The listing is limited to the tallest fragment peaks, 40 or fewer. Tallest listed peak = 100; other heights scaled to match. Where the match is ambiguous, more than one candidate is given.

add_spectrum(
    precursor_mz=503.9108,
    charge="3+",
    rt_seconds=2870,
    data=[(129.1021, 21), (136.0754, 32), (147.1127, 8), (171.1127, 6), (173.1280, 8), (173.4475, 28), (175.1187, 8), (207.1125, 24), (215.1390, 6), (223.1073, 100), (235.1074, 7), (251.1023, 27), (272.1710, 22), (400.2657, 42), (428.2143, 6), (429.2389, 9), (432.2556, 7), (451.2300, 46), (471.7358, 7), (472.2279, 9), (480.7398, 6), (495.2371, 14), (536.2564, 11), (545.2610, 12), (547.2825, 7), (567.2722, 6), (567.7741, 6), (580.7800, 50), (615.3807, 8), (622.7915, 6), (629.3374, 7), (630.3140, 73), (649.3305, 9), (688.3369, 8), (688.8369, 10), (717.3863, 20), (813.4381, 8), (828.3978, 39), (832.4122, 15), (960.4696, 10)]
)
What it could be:
#1 SYVAEQDGIDREK, firm, 99%
PTMs: none
Calculated monoisotopic mass: 1508.7107 Da
Mass error: -0.1 ppm
Bond coverage: 9 of 12
From protein: Uncharacterized protein (WMQ36_10455, A0ABV1D4R4)
Location: 1102-1114
Neutral mass: 1508.711 Da
Stretches of unproven order: S1-Y2, G8-I9, R11-E12
Labelled peaks: 129.1021 (y1-H2O), 136.0754 (imm. Y), 147.1127 (y1), 171.1127 (int. VA), 223.1073 (a2), 251.1023 (b2), 428.2143 (int. VAEQ), 432.2556 (y3), 471.7358 (y8-H2O²⁺), 472.2279 (y8-NH3²⁺), 480.7398 (y8²⁺), 536.2564 (y9-H2O²⁺), 545.2610 (y9²⁺), 547.2825 (y4), 580.7800 (y10²⁺), 630.3140 (y11²⁺), 717.3863 (y6), 832.4122 (y7), 960.4696 (y8)

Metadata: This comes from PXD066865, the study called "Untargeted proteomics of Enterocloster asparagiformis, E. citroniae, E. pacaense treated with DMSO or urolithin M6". The enzyme used for digestion was trypsin. The measurements were made on Orbitrap Fusion.